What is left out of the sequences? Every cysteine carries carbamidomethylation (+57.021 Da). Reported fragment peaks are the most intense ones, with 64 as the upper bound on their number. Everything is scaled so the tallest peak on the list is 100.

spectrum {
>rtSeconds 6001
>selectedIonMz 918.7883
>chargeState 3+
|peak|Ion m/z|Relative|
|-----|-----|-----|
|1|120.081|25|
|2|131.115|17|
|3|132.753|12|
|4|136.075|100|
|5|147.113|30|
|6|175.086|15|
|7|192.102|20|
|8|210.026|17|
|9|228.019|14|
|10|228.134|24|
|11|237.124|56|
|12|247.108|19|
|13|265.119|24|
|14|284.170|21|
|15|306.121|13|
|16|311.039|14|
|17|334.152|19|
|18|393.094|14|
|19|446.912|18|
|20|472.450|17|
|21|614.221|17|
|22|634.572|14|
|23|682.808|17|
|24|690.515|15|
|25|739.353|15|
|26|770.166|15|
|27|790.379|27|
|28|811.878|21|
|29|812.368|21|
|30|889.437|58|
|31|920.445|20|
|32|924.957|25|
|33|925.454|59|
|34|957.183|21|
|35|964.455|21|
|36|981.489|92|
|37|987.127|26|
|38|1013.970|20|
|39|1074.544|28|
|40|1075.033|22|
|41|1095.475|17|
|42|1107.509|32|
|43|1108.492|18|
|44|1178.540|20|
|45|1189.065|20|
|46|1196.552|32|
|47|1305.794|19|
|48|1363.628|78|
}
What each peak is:
ion	m/z
y1+	147.113
y2+	284.170
y9+	1107.509
y10+	1178.540
y12+	1363.628
y16++	889.437
y17++	924.957
y18++	981.489
y19++	1074.544
b2+	265.119
b2-H2O+	247.108
a2+	237.124
LN internal	228.134
imm(Y)	136.075
y17++ iso1	925.454
Top candidate: YTLNNWLATVTLGQAGMHATYYHK with an M+1 precursor, probability 0.85
Mods: none | Elemental formula: C126H185N33O35S | Theoretical neutral mass: 2752.3432 Da | Protein: Mitochondrial import receptor subunit TOM40 homolog (TOMM40, O96008) | Protein positions: 254-277 | Species: Homo sapiens | Stretches of unproven order: Y1-T2, L3-N5, T9-L12, G13-Q14, G16-Y22

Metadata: This sample is of Homo sapiens origin. Sample details: strain: HEK293; material: cells; method: affinity purification LC-MS/MS, Q Exactive. The proteins underwent trypsin digestion. Method used for fragmentation: HCD.